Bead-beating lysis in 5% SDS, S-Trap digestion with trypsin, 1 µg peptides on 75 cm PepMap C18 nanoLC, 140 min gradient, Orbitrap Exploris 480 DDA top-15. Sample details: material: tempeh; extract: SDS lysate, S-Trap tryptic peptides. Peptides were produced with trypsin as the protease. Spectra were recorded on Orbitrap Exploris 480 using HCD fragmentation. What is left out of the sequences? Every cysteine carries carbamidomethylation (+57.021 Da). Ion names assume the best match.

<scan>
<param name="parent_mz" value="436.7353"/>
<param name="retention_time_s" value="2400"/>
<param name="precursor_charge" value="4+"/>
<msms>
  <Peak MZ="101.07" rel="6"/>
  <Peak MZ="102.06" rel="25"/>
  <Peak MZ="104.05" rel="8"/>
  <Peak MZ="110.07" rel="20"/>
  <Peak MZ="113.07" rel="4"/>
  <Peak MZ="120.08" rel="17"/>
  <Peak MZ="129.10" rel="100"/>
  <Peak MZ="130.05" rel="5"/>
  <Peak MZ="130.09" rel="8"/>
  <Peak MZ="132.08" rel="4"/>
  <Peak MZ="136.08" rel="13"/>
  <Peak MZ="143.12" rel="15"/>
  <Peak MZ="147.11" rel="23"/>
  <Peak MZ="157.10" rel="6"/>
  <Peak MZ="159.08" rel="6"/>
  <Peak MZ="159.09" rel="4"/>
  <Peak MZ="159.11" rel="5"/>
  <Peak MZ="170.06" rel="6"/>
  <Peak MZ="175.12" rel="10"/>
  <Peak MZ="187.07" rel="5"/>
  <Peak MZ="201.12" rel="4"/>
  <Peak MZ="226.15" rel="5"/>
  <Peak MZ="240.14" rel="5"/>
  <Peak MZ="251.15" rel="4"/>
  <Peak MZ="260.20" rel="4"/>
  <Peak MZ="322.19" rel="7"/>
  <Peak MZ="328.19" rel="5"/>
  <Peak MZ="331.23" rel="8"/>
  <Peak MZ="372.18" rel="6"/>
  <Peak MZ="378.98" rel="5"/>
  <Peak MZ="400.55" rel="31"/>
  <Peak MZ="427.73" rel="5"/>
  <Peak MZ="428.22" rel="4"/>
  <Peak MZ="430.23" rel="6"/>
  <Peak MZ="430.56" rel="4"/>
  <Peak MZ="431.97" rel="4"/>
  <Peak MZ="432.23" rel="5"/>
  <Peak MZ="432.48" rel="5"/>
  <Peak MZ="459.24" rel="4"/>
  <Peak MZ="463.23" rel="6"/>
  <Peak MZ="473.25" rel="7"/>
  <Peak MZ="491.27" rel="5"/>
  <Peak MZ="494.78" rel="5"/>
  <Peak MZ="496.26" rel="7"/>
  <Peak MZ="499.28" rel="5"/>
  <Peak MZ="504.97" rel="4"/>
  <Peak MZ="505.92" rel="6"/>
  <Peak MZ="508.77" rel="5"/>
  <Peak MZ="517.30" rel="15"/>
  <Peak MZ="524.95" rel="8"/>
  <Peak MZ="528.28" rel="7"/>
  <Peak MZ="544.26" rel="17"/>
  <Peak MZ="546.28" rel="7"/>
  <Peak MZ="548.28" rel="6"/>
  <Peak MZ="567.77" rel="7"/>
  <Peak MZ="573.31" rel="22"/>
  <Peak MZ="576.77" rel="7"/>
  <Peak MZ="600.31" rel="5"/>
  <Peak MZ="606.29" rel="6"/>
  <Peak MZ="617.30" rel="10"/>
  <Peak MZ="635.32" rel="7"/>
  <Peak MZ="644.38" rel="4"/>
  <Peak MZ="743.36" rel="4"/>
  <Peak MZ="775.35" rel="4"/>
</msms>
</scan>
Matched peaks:
- 147.11: y1
- 260.20: y2
- 331.23: y3
- 517.30: y5
- 473.25: b8 2+
- 508.77: b9 2+
- 129.10: y1-H2O
- 130.09: y1-NH3
- 432.23: precursor-H2O 4+
- 432.48: precursor-NH3 4+
- 102.06: imm E
Proposed peptides:
  TKEKTEEVAAS(-h2o)AGEALK (prob. 0.35)
Observed mass: 1742.912 Da